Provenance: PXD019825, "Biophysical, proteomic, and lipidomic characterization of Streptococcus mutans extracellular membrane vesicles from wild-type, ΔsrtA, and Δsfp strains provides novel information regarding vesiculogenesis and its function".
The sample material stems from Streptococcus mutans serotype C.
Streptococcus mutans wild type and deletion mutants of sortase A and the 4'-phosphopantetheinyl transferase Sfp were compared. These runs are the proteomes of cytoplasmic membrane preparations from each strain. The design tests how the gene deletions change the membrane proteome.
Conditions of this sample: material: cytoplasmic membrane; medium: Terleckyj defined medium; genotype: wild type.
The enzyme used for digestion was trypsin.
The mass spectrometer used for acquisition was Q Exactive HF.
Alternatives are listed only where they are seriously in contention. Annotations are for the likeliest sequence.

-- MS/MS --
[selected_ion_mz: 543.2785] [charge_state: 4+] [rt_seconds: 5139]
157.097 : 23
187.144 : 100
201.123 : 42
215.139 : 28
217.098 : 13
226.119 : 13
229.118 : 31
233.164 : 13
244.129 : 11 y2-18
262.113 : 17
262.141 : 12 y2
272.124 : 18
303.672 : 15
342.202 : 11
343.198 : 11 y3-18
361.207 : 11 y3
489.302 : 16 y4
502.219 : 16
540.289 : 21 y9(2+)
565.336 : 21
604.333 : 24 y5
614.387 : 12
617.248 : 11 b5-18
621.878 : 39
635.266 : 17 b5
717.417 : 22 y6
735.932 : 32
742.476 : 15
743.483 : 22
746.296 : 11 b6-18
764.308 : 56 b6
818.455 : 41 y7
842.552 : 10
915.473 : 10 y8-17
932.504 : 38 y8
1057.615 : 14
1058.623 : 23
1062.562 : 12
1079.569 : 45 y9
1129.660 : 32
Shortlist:
#1 FDKEDEITIFNTLDKVDK (confidence 0.99)
Molecular formula: C97H152N22O34 | Error: +0.4 ppm | Intensity explained: 38% | Backbone bonds with an ion: 10 of 17 | Species: Streptococcus mutans | Precursor neutral mass: 2169.085 Da